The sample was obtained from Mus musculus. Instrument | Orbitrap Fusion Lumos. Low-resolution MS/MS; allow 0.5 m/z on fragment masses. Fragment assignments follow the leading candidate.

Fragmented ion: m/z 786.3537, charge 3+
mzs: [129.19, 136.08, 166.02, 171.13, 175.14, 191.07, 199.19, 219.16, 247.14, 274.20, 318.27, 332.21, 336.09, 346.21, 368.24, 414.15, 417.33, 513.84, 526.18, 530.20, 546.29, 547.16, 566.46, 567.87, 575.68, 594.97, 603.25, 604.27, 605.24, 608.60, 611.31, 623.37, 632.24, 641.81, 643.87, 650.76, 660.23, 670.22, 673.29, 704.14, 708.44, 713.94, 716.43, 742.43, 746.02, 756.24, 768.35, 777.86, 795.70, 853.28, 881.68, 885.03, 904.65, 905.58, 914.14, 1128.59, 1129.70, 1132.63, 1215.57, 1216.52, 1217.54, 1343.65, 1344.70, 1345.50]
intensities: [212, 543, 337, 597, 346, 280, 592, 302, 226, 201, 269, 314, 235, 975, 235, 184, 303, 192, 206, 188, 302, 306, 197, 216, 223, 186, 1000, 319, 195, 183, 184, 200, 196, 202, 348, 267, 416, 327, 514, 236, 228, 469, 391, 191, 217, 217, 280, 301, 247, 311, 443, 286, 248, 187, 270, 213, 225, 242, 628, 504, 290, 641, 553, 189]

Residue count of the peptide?
Residue count: 23.

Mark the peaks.
175.14 [y1 +R] | 274.20 [y2 +V] | 546.29 [y5 +GTN] | 603.25 [y6 +G] | 716.43 [y7 +I] | 673.29 [y14²⁺] | 1129.70 [y22²⁺] | 199.19 [b2 +VV] | 346.21 [b3 +M[Oxidation]] | 417.33 [b4 +A] | 530.20 [b5 +L] | 171.13 [a2] | 318.27 [a3] | 136.08 [imm(Y)] | 604.27 [y6 isotope]

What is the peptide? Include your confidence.
VVM[Oxidation]ALGDYM[Oxidation]GASCHACIGGTNVR, 99%

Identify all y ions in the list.
y1, y2, y5, y6, y7, y14 and y22.

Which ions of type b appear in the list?
b2, b3, b4 and b5.

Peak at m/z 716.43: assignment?
m/z 716.43 is due to y7, that is, the last 7 residues (IGGTNVR), charge 1+.

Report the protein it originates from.
Eukaryotic initiation factor 4A-I (Eif4a1, P60843), residues 119 to 141.